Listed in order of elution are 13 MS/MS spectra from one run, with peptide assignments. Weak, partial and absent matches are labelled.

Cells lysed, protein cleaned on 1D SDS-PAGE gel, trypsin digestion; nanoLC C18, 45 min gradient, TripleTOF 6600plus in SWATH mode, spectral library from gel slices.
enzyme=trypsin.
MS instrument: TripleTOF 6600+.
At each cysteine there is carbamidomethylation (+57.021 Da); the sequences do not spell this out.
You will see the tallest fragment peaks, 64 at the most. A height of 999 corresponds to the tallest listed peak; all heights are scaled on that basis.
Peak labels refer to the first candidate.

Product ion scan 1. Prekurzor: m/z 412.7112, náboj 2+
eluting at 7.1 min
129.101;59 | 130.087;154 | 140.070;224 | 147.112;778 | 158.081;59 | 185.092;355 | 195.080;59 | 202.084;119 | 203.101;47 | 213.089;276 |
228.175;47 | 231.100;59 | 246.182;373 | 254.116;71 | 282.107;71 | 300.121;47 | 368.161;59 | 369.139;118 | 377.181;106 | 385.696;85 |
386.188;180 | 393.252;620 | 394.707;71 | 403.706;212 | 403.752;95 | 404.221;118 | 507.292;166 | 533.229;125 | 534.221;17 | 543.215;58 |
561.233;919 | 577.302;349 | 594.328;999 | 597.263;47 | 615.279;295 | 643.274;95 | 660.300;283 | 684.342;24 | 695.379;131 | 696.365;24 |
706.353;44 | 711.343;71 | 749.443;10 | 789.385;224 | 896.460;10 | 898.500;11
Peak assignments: 147.112 is y1; 246.182 is y2; 393.252 is y3; 507.292 is y4; 594.328 is y5; 695.379 is y6; 231.100 is b2; 130.087 is y1-NH3; 577.302 is y5-NH3; 213.089 is b2-H2O; 300.121 is b3-H2O; 561.233 is b5-H2O; 660.300 is b6-H2O; 203.101 is a2; 403.706 is precursor-H2O++; 202.084 is SN internal
Rank 1: ETSNFVK (0.99)
Intensity explained: 66%

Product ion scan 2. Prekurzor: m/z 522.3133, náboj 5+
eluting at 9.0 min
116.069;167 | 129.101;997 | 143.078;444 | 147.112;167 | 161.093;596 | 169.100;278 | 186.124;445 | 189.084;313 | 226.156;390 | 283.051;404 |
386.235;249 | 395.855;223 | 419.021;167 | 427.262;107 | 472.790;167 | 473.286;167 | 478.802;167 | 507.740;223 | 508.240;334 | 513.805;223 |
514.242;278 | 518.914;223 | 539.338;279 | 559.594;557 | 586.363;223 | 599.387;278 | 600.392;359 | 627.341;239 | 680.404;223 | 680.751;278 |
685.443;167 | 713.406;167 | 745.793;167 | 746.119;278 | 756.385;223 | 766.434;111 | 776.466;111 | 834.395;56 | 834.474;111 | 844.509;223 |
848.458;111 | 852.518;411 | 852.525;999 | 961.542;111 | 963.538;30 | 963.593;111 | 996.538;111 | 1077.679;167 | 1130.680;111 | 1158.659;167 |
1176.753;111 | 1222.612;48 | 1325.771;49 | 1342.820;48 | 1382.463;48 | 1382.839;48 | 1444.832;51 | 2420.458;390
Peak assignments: 147.112 is y1; 386.235 is y4; 852.525 is y9; 1077.679 is y11; 539.338 is y11++; 1176.753 is y12; 473.286 is y25^5; 189.084 is b2; 627.341 is b7; 129.101 is y1-H2O; 963.593 is y10-NH3; 685.443 is y14-NH3++; 161.093 is a2; 518.914 is precursor-NH3^5
Rank 1: STGKPVGAGPSGPKPIVPKPAVAKPAAK (0.90)
Intensity explained: 34%

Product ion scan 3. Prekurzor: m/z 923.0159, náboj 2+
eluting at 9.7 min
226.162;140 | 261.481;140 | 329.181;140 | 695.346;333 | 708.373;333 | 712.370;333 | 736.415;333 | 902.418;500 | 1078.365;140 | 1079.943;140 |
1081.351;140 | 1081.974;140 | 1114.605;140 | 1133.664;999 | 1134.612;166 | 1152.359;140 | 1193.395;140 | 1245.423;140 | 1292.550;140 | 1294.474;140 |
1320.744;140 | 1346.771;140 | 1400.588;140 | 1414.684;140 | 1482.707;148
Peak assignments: 1133.664 is y10; 1346.771 is y13; 712.370 is b8; 695.346 is b8-NH3; 1114.605 is b12-NH3
Rank 1: SSQPVAAAPPPKPLQTQK (0.60)

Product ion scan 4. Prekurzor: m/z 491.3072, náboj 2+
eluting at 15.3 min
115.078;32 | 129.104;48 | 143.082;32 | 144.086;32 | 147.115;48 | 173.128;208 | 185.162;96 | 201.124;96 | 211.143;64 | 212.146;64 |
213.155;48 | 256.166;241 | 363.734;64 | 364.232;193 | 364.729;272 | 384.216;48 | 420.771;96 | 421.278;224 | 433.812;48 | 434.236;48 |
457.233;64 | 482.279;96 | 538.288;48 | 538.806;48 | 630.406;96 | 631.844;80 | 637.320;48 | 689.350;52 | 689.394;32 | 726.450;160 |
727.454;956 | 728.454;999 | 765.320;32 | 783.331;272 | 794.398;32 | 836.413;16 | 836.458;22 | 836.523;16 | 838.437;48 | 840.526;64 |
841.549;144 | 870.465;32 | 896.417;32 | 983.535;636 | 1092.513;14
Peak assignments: 147.115 is y1; 726.450 is y7; 363.734 is y7++; 143.082 is b2; 256.166 is b3; 538.288 is b6
Rank 1: AALPANVVVK (0.90)
Intensity explained: 10%

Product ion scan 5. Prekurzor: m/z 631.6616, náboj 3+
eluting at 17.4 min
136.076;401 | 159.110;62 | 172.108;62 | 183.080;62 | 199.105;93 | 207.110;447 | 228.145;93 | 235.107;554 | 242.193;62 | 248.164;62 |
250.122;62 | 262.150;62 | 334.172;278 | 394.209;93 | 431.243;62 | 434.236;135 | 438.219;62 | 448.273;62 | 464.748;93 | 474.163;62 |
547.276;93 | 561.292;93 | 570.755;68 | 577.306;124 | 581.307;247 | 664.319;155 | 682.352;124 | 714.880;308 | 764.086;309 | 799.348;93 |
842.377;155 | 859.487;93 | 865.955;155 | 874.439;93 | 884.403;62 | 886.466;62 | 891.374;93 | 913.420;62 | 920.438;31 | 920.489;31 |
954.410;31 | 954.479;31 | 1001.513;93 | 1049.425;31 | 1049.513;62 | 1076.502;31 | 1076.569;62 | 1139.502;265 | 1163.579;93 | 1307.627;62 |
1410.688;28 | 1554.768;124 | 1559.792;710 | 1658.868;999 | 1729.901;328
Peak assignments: 248.164 is y2; 561.292 is y9++; 714.880 is y12++; 1559.792 is y13; 1658.868 is y14; 1729.901 is y15; 577.306 is y15+++; 235.107 is b2; 334.172 is b3; 464.748 is b8++; 682.352 is b12-H2O++; 207.110 is a2; 136.076 is imm(Y)
Rank 1: YAVMGHIRPELNYTTK (0.90)
Intensity explained: 55%

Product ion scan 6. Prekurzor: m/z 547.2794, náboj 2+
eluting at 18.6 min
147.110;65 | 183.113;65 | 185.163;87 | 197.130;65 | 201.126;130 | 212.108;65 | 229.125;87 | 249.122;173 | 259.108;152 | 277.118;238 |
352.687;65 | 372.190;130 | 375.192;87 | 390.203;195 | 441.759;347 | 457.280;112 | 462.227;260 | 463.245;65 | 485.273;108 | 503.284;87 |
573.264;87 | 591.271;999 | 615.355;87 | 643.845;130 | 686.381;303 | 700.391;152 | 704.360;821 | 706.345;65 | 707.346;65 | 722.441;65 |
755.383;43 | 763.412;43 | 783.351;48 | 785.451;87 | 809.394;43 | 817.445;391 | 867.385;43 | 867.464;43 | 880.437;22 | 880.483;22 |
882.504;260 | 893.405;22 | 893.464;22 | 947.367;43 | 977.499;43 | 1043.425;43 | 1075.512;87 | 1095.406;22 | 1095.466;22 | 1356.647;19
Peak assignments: 375.192 is y3; 462.227 is y4; 591.271 is y5; 704.360 is y6; 352.687 is y6++; 817.445 is y7; 277.118 is b2; 390.203 is b3; 503.284 is b4; 229.125 is y2-NH3; 573.264 is y5-H2O; 259.108 is b2-H2O; 372.190 is b3-H2O; 485.273 is b4-H2O; 249.122 is a2
Rank 1: EFLIESEAR (0.99)
Intensity explained: 58%

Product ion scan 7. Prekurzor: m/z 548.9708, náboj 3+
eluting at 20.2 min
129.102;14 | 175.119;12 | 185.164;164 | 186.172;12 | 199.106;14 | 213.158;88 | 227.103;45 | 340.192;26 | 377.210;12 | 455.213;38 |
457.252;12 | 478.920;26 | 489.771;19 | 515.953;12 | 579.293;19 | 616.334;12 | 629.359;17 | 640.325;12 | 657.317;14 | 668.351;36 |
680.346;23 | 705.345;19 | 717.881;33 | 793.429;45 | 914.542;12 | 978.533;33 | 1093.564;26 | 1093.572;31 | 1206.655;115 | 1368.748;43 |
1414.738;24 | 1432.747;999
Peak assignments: 175.119 is y1; 1206.655 is y11; 668.351 is y12++; 1432.747 is y13; 213.158 is b2; 1368.748 is y13-CH4SO; 1414.738 is y13-H2O; 185.164 is a2; 199.106 is PE-CO internal; 227.103 is PE internal
Rank 1: VIPEM(ox)LTTSNGVLVR (0.60)

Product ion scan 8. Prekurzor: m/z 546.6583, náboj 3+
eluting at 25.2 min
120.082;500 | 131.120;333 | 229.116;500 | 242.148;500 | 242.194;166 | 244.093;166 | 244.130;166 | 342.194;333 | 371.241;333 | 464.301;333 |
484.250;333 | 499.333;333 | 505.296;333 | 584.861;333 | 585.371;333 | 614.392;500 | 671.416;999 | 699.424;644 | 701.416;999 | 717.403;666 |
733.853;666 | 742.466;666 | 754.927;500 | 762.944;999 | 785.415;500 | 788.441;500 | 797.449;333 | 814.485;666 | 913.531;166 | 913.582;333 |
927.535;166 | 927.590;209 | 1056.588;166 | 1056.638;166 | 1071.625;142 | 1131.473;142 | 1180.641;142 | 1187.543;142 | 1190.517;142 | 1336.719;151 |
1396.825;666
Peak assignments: 371.241 is y3; 499.333 is y4; 814.485 is y7; 584.861 is y10++; 1396.825 is y12; 762.944 is y13++; 242.148 is b2; 797.449 is y7-NH3
Rank 1: IQDLIQLSLDKPVR (0.90)
Intensity explained: 25%

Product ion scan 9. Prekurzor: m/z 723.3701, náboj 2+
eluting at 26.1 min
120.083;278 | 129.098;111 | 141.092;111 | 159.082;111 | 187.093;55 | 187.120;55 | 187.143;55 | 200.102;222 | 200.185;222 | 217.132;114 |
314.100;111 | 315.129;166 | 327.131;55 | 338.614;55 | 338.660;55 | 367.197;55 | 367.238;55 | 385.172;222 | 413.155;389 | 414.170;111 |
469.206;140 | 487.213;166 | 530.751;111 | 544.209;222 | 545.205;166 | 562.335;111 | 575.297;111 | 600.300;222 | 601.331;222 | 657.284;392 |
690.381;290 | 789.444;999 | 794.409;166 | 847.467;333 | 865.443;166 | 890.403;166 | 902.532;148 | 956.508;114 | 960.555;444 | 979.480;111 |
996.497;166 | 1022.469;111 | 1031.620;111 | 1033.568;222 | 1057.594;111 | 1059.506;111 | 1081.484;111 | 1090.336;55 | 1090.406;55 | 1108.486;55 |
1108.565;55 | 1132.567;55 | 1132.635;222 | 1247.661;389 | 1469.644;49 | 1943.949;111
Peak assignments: 690.381 is y7; 789.444 is y8; 902.532 is y9; 1033.568 is y10; 1132.635 is y11; 1247.661 is y12; 314.100 is b3; 544.209 is b5; 657.284 is b6; 601.331 is y6-H2O
Rank 1: (pyro)-QSDVMIVAGTVTNK (0.90)
Intensity explained: 34%
Probable second peptide in the scan: AQDTALFVDTLPR, charge 2, m/z 723.88; its peaks: 200.102 is b2; 315.129 is b3; 487.213 is b5; 600.300 is b6; 847.467 is y7; 960.555 is y8

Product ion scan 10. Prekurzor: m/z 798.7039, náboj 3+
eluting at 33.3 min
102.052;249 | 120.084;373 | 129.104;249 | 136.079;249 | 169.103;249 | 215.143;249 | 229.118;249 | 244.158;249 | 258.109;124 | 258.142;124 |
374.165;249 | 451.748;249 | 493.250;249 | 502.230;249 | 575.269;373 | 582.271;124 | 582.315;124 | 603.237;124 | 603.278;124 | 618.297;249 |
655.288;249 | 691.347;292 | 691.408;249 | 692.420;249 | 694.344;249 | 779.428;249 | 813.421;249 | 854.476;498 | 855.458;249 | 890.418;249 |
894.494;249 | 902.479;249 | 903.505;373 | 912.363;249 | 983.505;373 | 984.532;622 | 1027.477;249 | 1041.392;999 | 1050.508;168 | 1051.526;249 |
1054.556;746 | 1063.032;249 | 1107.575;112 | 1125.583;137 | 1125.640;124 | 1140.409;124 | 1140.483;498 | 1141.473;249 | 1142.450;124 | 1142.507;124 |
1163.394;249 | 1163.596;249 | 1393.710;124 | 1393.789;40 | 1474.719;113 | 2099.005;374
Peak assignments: 691.408 is y6; 854.476 is y7; 983.505 is y8; 1054.556 is y9; 1125.583 is y10; 912.363 is b8; 1041.392 is b9; 1140.483 is b10; 1107.575 is y10-H2O; 655.288 is PEEVEA internal
Rank 1: DPTQEDPEEVEAAEYGLNFIK (0.90)
Intensity explained: 28%

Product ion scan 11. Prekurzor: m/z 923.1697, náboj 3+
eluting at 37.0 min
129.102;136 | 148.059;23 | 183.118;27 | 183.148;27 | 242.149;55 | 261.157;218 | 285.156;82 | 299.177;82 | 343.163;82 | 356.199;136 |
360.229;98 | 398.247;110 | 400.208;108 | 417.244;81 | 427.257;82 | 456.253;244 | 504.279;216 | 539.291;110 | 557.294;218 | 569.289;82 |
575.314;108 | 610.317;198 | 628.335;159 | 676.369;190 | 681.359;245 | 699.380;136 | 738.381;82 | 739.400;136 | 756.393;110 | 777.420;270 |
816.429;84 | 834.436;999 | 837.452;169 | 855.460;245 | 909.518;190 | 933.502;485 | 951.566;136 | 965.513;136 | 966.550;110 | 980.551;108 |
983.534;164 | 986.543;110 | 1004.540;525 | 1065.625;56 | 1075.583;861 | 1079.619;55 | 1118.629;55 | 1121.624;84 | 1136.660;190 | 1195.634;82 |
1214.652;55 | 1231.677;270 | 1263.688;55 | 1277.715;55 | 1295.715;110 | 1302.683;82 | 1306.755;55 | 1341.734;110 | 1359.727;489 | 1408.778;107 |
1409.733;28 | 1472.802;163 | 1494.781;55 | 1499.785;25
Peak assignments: 261.157 is y2; 360.229 is y3; 417.244 is y4; 504.279 is y5; 575.314 is y6; 676.369 is y7; 777.420 is y8; 834.436 is y9; 933.502 is y10; 1004.540 is y11; 1075.583 is y12; 1231.677 is y14; 1302.683 is y15; 1359.727 is y16; 1472.802 is y17; 456.253 is b5; 557.294 is b6; 628.335 is b7; 699.380 is b8; 756.393 is b9; 855.460 is b10; 983.534 is b12; 1295.715 is b16; 1408.778 is b17; 816.429 is y9-H2O; 986.543 is y11-H2O; 1214.652 is y14-NH3; 1341.734 is y16-H2O; 539.291 is b6-H2O; 610.317 is b7-H2O; 681.359 is b8-H2O; 738.381 is b9-H2O; 837.452 is b10-H2O; 965.513 is b12-H2O; 1277.715 is b16-H2O; 129.102 is a2; 242.149 is IGA internal; 285.156 is AGVG internal
Rank 1: GVLDATAAGVGAGVGVIGAGVAAVGTTASGVNK (0.99)
Intensity explained: 79%

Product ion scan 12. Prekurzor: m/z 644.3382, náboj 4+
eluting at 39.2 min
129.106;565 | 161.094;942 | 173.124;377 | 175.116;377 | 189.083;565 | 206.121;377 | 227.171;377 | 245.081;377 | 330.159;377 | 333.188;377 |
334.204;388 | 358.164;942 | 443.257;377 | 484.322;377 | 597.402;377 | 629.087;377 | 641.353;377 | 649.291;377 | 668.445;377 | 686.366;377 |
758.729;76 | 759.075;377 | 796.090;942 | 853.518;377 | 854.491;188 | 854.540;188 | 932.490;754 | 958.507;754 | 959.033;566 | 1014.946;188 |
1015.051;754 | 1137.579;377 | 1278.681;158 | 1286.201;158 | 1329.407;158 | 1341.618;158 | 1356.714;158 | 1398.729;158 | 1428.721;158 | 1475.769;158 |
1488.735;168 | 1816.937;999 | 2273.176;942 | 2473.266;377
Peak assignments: 333.188 is y2; 932.490 is y7; 1816.937 is y15; 958.507 is y16++; 1015.051 is y17++; 2273.176 is y19; 796.090 is y20+++; 2473.266 is y21; 161.094 is a2
Rank 1: TSIDEIVSQLEKEGIEKVNEWK (0.90)
Intensity explained: 37%

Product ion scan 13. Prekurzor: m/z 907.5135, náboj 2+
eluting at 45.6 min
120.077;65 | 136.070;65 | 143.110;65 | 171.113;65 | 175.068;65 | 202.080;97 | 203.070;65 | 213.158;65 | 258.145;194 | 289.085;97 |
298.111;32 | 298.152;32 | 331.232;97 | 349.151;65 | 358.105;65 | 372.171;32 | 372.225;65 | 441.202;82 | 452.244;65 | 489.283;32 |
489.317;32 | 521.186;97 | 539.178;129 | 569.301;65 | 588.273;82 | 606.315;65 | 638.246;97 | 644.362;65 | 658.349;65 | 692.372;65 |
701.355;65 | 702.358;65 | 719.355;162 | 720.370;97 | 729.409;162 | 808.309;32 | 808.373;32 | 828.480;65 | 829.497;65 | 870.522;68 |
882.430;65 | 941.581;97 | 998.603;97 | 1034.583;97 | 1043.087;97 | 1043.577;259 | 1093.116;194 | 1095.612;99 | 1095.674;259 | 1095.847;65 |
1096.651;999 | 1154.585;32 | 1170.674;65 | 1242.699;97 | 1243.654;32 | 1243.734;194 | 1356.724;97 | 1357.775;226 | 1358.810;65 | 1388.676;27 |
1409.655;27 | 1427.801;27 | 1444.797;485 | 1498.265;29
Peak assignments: 644.362 is y5; 941.581 is y8; 998.603 is y9; 1242.699 is y11; 258.145 is b3; 1170.674 is b12; 701.355 is b7-H2O; 702.358 is b7-NH3
Rank 1: SIGISNFPGALIQDLLR (0.90)
Intensity explained: 11%